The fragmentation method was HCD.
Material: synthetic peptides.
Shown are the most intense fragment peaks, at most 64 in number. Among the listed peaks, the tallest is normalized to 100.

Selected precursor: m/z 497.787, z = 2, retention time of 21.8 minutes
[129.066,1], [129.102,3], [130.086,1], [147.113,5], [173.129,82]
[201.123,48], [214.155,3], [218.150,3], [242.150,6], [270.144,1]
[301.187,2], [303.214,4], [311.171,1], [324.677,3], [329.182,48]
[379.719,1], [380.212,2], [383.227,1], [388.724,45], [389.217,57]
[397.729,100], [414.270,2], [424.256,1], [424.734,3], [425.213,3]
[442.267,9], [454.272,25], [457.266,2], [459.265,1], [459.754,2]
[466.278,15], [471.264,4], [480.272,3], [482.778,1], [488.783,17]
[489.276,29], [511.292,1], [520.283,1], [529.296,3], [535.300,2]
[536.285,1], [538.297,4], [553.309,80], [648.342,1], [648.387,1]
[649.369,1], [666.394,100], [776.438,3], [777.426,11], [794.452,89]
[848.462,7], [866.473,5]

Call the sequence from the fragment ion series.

Since the precursor at m/z 497.787 has charge 2+, its neutral mass is 993.559 Da.

y series read C-terminus first; origin at water plus a proton (19.018):
y1 147.113: +128.095 = K
y2 303.214: +156.101 = R
y3 466.278: +163.064 = Y
y4 553.309: +87.031 = S
y5 666.394: +113.085 = L/I
y6 794.452: +128.058 = Q
Taking the last y ion from MH+ leaves 200.11 = a gap (could be L/I + S, or T + V, in either order)

With a proton (1.007) as the starting point, the b ladder from the N-terminus reads:
b2 201.123: +200.116 = a gap (could be L/I + S, or T + V, in either order)
b3 329.182: +128.059 = Q
b4 442.267: +113.085 = L/I
b5 529.296: +87.029 = S
b7 848.462: +319.166 = a gap (could be R + Y, in either order)
Step from the last b ion to MH+ less water: 128.09 = K

Sequence with mass gaps: [gap 200.116]QLSYRK. Leu and Ile weigh the same, so both are written L.

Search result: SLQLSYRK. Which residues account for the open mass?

SL accounts for the 200.116 gap (calc. 200.116).
Calculated mass 993.561 Da; observed 993.559 Da.

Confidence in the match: secure
Peak annotations:
129.102,y(1)-H2O
130.086,y(1)-NH3
147.113,y(1)
173.129,a(2)
201.123,b(2)
214.155,internal-LQ-CO
242.150,internal-LQ
301.187,a(3)
303.214,y(2)
311.171,b(3)-H2O
329.182,b(3)
388.724,y(6)-H2O²⁺
389.217,y(6)-NH3²⁺
397.729,y(6)²⁺
414.270,a(4)
424.256,b(4)-H2O
424.734,b(7)²⁺
442.267,b(4)
454.272,y(7)²⁺
466.278,y(3)
488.783,precursor-H2O²⁺
489.276,precursor-NH3²⁺
511.292,b(5)-H2O
529.296,b(5)
535.300,y(4)-H2O
536.285,y(4)-NH3
553.309,y(4)
648.387,y(5)-H2O
649.369,y(5)-NH3
666.394,y(5)
776.438,y(6)-H2O
777.426,y(6)-NH3
794.452,y(6)
848.462,b(7)